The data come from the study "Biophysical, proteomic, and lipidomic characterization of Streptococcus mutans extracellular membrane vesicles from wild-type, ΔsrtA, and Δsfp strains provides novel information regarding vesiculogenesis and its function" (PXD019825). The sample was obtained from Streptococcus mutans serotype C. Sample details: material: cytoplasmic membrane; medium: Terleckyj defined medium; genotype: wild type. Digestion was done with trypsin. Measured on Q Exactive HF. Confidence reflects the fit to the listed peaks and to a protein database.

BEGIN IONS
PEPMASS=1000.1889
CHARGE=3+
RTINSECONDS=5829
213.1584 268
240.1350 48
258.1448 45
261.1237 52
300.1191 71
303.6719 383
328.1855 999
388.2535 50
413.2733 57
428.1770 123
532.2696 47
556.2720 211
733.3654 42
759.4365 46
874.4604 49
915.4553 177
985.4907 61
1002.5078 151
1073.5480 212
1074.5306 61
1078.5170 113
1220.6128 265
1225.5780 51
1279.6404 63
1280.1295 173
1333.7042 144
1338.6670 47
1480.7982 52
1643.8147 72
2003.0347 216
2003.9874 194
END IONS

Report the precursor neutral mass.
2997.545 Da. Working: subtract the proton mass 1.00728 from the m/z, then multiply by 3.

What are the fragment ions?
- 328.19: b3
- 213.16: b2
- 1220.61: y10
- 2003.03: y16
- 1073.55: y9
- 556.27: internal PSDQK
- 1002.51: y8
- 1333.70: y11
- 428.18: internal PSDQ
- 1643.81: y13
- 300.12: internal PSD
- 1279.64: y21++
- 985.49: y8-NH3
- 1480.80: y12
- 261.12: internal PY
- 388.25: y3
- 874.46: y7
- 1338.67: b12-NH3
- 759.44: y6
- 258.14: y2-NH3

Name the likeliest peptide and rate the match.
* VIDLPSDQKPYVYFIFAQDQKDLQK 99%